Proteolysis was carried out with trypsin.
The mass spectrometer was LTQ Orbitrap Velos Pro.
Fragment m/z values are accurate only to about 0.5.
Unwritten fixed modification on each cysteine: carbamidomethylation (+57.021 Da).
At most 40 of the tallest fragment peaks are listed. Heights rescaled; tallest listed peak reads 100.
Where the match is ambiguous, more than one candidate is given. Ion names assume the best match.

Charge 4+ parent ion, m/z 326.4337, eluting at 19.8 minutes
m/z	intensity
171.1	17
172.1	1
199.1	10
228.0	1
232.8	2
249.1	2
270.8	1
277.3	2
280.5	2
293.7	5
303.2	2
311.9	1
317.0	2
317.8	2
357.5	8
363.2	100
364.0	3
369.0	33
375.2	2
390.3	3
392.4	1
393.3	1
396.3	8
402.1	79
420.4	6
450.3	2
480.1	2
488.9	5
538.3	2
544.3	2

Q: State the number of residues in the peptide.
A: Residue count: 11.

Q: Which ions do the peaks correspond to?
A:
171.1,a2+
199.1,b2+
369.0,y9+++
375.2,b6++
402.1,y10+++
420.4,y7++
488.9,y8++

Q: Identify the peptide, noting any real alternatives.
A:
1. VVQHWVNHGVK (0.99)